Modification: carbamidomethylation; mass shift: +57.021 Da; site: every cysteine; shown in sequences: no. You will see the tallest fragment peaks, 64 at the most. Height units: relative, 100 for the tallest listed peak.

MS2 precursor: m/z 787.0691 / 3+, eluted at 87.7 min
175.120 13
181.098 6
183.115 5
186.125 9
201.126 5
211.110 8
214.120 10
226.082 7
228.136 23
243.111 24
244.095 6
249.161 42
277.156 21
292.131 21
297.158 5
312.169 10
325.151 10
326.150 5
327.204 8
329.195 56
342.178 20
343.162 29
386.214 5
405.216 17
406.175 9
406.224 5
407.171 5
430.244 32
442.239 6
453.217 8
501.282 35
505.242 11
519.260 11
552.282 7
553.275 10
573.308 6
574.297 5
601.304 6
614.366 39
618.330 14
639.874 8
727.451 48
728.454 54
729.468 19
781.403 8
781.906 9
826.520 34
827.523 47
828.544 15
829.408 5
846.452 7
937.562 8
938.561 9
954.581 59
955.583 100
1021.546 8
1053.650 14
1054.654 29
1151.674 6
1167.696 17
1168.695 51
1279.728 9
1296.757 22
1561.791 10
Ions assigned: 1021.546 y9+, 1561.791 y15+, 781.403 y15++, 228.136 b2+, 343.162 b3+, 211.110 b2-NH3+, 325.151 b3-H2O+, 552.282 b5-H2O+, 553.275 b5-NH3+, 781.906 y15++ iso1
Leading candidate: VQDLNVEPDGTGLSCSLADKIK (possible)
Further peaks fit a co-eluting peptide: IYQNVQVIIATPGR, charge 2, m/z 786.46; its peaks: 175.120 y1+, 277.156 b2+, 329.195 y3+, 405.216 b3+, 430.244 y4+, 501.282 y5+, 519.260 b4+, 614.366 y6+, 618.330 b5+, 727.451 y7+, 826.520 y8+, 954.581 y9+, 1053.650 y10+, 1167.696 y11+

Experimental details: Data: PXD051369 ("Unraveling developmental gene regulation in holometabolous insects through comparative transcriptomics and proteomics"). Origin (species): Bombyx mori. Experimental condition: material: whole animal; time: egg, freshly laid (white); stage: egg. Proteins were subjected to digestion with trypsin. Setup: Orbitrap Exploris 480, HCD.